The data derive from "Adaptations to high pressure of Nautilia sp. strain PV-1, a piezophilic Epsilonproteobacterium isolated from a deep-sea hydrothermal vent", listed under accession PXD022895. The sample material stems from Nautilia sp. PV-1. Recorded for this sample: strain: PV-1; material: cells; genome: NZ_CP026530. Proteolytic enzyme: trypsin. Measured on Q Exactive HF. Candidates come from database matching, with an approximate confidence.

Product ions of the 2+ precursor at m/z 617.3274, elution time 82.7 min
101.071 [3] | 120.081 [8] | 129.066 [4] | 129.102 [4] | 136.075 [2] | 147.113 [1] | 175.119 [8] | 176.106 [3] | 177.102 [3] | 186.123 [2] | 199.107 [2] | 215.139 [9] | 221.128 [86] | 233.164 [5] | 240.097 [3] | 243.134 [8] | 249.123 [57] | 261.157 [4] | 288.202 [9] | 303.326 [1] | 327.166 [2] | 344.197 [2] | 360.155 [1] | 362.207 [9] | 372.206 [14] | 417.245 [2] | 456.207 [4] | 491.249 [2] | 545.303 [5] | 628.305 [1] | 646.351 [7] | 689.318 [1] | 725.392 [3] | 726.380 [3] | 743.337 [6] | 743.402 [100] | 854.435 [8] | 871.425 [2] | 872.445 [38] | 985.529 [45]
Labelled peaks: 175.119 y1, 288.202 y2, 417.245 y3, 545.303 y4, 646.351 y5, 743.402 y6, 372.206 y6 2+, 872.445 y7, 985.529 y8, 249.123 b2, 362.207 b3, 491.249 b4, 725.392 y6-H2O, 726.380 y6-NH3, 854.435 y7-H2O, 344.197 b3-H2O, 221.128 a2, 199.107 PT internal, 215.139 IE-CO internal, 233.164 FI-CO internal, 243.134 IE internal, 261.157 FI internal, 327.166 PTQ internal, 456.207 EPTQ internal, 101.071 Imm-Q, 120.081 Imm-F
Proposed sequence: TFIEPTQEIR
Match probability: 99%
Mods: none
Elemental formula: C55H88N14O18
Calculated monoisotopic mass: 1232.6401 Da
Explained intensity: 93%
Cleavages seen: 8 of 9
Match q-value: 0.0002